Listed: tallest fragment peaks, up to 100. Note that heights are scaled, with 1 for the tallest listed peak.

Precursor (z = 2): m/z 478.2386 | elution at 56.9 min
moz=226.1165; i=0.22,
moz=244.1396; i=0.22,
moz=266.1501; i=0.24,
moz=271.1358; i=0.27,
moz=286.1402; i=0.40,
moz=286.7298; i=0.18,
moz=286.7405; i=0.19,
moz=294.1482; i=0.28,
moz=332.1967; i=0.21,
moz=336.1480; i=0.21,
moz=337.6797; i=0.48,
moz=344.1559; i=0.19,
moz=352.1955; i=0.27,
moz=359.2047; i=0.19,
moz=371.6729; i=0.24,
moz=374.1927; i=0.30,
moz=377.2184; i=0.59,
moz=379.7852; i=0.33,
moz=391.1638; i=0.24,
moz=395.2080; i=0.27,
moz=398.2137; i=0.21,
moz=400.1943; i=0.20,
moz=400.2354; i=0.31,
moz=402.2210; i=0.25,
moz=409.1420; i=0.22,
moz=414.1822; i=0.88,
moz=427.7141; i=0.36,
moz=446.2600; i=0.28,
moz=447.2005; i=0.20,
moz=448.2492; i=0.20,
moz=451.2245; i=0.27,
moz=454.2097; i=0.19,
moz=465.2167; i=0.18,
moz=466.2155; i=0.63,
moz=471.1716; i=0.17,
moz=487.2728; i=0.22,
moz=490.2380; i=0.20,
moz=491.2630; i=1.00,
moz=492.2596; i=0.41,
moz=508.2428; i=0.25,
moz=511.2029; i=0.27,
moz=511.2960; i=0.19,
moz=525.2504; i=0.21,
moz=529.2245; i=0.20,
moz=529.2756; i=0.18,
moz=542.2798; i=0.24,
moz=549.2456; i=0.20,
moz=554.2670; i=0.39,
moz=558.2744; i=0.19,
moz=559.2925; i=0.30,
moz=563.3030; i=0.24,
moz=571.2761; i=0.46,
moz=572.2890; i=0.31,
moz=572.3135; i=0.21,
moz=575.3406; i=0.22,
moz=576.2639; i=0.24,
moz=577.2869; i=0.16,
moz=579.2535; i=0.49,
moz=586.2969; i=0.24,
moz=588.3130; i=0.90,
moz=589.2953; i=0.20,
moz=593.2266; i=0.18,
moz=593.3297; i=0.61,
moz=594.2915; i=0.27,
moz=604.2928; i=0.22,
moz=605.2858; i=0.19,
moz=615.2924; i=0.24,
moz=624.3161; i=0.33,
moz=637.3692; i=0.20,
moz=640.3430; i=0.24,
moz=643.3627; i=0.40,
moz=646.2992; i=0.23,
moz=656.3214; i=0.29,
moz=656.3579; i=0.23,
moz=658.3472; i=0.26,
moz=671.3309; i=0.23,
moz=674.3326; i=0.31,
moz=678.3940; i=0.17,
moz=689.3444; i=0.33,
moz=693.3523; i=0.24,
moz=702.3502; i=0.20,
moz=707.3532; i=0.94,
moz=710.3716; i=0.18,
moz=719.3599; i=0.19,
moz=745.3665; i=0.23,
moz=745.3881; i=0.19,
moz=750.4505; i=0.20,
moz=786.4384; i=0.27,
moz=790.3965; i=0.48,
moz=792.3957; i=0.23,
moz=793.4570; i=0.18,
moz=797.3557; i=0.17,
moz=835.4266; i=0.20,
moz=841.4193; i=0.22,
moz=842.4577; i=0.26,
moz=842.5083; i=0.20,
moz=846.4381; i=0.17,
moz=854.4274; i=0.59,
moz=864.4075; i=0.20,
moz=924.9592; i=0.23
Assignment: TFKNPMAF (firm, 99%)
Modified residues: none
Elemental formula: C45H66N10O11S
Calculated mass: 954.4633 Da
Precursor mass error: -0.7 ppm
Share of listed intensity explained: 25%
Backbone bonds with an ion: 7 of 7
Protein: Lipoprotein (SAMN05444388_10516, A0A1M7BZZ2)
Location: 107-114
Peptide ends: one end was not made by the enzyme
Order taken from the database: none
Peak identities: 465.2167 is y4, 579.2535 is y5, 707.3532 is y6, 854.4274 is y7, 427.7141 is y7^2+, 377.2184 is b3, 491.2630 is b4, 588.3130 is b5, 719.3599 is b6, 790.3965 is b7, 359.2047 is b3-H2O, 571.2761 is b5-NH3, 414.1822 is NPMA internal

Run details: The analysed material came from Flavobacterium johnsoniae. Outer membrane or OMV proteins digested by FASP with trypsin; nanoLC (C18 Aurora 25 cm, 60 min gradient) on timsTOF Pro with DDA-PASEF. Sample details: medium: CYE medium. The digest was prepared with trypsin. Analysis was carried out on timsTOF Pro.